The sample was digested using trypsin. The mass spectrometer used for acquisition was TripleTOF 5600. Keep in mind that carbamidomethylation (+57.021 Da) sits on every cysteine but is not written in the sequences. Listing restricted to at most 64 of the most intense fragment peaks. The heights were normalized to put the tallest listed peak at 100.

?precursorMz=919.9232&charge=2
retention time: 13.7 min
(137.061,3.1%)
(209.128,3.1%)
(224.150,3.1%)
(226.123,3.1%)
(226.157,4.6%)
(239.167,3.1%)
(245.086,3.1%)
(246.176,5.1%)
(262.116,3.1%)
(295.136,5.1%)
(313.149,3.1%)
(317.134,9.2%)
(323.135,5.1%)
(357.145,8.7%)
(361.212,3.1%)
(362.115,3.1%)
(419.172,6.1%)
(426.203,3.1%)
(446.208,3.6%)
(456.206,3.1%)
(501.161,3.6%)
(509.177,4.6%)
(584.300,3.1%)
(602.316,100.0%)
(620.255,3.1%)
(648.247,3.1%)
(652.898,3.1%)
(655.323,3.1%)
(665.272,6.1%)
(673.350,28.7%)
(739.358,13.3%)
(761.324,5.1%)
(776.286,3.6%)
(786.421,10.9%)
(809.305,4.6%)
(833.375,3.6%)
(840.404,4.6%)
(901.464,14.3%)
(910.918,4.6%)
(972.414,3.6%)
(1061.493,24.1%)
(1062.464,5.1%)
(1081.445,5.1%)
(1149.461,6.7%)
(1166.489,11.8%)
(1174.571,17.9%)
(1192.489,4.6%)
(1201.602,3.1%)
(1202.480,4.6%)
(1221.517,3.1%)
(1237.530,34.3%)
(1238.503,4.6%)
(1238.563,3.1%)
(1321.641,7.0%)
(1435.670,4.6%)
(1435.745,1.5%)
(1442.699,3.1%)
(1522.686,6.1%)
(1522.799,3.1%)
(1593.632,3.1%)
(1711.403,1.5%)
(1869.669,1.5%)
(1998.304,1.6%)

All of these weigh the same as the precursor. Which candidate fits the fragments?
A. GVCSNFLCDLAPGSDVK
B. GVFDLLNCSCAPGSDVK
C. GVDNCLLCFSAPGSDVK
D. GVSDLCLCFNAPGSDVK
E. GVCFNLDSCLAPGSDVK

A; GVCSNFLCDLAPGSDVK.

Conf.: confident, 99%
Labelled peaks: 361.212 = y3 +DVK | 602.316 = y6 +PGS | 673.350 = y7 +A | 786.421 = y8 +L | 901.464 = y9 +D | 1061.493 = y10 +C | 1174.571 = y11 +L | 1321.641 = y12 +F | 1435.670 = y13 +N | 317.134 = b3 +GVC | 665.272 = b6 +SNF | 1166.489 = b10 | 1237.530 = b11 +A | 584.300 = y6-H2O | 833.375 = y15-NH3 2+ | 648.247 = b6-NH3 | 761.324 = b7-NH3 | 1149.461 = b10-NH3 | 910.918 = precursor-H2O 2+ | 262.116 = internal NF | 313.149 = internal APGS | 362.115 = internal CSN | 456.206 = internal PGSDV | 509.177 = internal CSNF